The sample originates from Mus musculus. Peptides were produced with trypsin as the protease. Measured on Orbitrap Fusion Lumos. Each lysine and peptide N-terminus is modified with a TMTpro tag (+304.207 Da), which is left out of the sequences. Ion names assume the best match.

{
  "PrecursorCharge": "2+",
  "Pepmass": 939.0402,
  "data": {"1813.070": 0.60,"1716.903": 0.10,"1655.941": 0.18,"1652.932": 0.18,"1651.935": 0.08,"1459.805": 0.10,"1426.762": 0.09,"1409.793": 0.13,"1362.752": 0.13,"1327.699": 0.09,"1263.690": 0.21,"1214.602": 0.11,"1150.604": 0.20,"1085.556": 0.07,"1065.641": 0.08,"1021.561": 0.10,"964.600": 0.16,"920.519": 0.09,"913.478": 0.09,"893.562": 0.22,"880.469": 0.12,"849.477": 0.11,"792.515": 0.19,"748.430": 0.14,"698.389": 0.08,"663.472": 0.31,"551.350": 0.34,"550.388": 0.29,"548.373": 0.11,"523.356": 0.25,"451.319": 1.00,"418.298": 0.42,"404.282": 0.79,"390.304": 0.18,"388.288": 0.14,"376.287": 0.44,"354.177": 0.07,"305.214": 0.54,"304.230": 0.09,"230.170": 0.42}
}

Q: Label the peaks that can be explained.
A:
y(1)+: 451.32
y(2)+: 550.39
y(3)+: 663.47
y(4)+: 792.52
y(5)+: 893.56
y(6)+: 964.60
y(7)+: 1065.64
b(1)+: 404.28
b(2)+: 551.35
b(3)+: 698.39
b(5)+: 913.48
b(7)+: 1085.56
b(8)+: 1214.60
b(9)+: 1327.70
b(10)+: 1426.76
y(10)-CH4SO+: 1409.79
b(4)-CH4SO+: 748.43
b(5)-CH4SO+: 849.48
b(6)-CH4SO+: 920.52
b(7)-CH4SO+: 1021.56
b(8)-CH4SO+: 1150.60
b(9)-CH4SO+: 1263.69
b(10)-CH4SO+: 1362.75
a(1)+: 376.29
a(2)+: 523.36
intact tag: 305.21

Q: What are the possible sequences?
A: VFM[+15.9949]NTATELVK, 0.99

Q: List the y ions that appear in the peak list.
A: y1, y2, y3, y4, y5, y6 and y7.